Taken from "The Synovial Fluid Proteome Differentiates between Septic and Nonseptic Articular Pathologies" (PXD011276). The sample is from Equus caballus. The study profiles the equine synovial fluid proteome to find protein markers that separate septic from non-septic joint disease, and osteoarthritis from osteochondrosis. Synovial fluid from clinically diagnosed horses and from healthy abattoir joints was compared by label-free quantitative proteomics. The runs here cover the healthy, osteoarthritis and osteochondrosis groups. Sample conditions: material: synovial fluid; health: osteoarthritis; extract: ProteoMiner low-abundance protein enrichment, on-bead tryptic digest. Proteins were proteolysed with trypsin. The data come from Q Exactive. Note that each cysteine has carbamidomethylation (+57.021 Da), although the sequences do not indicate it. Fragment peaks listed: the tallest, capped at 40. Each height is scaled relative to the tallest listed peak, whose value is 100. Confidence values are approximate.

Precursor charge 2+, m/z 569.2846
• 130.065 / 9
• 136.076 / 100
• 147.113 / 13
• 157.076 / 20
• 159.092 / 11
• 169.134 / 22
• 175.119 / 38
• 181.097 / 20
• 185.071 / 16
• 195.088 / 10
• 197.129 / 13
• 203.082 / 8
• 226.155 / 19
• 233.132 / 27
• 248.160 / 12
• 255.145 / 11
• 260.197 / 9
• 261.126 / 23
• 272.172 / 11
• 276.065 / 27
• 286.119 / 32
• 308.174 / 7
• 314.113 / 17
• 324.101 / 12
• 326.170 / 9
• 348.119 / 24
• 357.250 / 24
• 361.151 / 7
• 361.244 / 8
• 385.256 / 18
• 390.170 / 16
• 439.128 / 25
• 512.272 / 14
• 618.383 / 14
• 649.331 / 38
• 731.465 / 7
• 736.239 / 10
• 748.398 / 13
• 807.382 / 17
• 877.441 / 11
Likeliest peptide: M[+15.9949]LEVPYVDR
Certainty: 0.99
Mods: oxidation on M1
Chemical formula: C50H80N12O16S
Monoisotopic mass: 1136.5536 Da
Error: +0.9 ppm
Share of listed intensity explained: 39%
Cleavages seen: 4 of 8
Protein match: Coagulation factor X (F10, F6TDH5)
Interpreted peaks:
- 136.076: immonium Y
- 175.119: y(1)
- 197.129: b(2)-CH4SO
- 233.132: a(2)
- 261.126: b(2)
- 326.170: b(3)-CH4SO
- 390.170: b(3)
- 649.331: y(5)
- 748.398: y(6)
- 877.441: y(7)